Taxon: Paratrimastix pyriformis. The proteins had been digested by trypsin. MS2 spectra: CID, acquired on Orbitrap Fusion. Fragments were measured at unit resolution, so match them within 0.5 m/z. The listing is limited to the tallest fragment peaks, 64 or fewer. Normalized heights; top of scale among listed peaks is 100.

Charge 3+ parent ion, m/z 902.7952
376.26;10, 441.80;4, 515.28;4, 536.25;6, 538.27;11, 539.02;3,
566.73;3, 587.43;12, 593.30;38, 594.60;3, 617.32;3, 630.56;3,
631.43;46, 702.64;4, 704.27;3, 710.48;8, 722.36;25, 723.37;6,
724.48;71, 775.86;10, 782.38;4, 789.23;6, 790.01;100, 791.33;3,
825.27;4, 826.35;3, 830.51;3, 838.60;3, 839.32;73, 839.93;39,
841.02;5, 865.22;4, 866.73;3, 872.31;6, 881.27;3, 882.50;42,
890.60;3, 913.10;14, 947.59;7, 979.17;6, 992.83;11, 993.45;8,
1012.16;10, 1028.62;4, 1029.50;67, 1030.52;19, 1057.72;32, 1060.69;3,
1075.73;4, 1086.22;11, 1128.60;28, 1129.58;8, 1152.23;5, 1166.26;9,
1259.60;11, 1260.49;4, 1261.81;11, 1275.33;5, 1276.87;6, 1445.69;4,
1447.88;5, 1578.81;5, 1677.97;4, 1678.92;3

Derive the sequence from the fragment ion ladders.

The precursor m/z of 902.7952 at charge 3+ translates to a neutral mass of 2705.364 Da.

y series (read from the C-terminus; start 19.018, water plus a proton):
y1 376.26: +357.24 = K(+229.16)
y2 536.25: +159.99 = C(+57.02)
y3 593.30: +57.05 = G
y4 722.36: +129.06 = E
y5 882.50: +160.14 = C(+57.02)
y6 1029.50: +147.00 = F
y7 1128.60: +99.10 = V
y8 1259.60: +131.00 = M
y9 1445.69: +186.09 = W
From: last y ion; to: whole peptide (MH+); difference: 1260.68 = an unresolved gap

b ions read from the N-terminal end; the starting point is a proton (1.007):
b1 587.43: +586.42 = K(+229.16) with the terminal +229.16
b(n) 1075.73: +488.30 = maybe K(+229.16) + M; order not shown
b(n) 1261.81: +186.08 = maybe W, or A + D, or E + G, or S + V; order not shown
b(n) 1447.88: +186.07 = W
b(n) 1578.81: +130.93 = M
b(n) 1677.97: +99.16 = V

So far the sequence reads [TMT6plex]-K[TMT6plex]{488.30}{186.08}WMVFC[Carbamidomethyl]EGC[Carbamidomethyl]K[TMT6plex], with masses in place of the unread parts.

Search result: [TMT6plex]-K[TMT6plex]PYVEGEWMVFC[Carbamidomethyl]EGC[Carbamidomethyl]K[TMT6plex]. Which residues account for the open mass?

PYVE weighs 488.227, for the gap of 488.30.
GE weighs 186.064, for the gap of 186.08.
The peptide's calculated mass is 2705.362 Da.

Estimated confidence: very strong
Explained peaks:
y1: 376.26
y5++: 441.80
y6++: 515.28
y2: 536.25
b5++: 538.27
b1: 587.43
y3: 593.30
y8++: 630.56
b7++: 631.43
y4: 722.36
b8++: 724.48
b9++: 790.01
b10++: 839.32
y5: 882.50
b11++: 913.10
b12++: 992.83
y14++: 1012.16
y6: 1029.50
y6 isotope: 1030.52
b13++: 1057.72
y15++: 1060.69
b5: 1075.73
b14++: 1086.22
y7: 1128.60
y7 isotope: 1129.58
b15++: 1166.26
y8: 1259.60
y8 isotope: 1260.49
b7: 1261.81
y9: 1445.69
b8: 1447.88
b9: 1578.81
b10: 1677.97
b10 isotope: 1678.92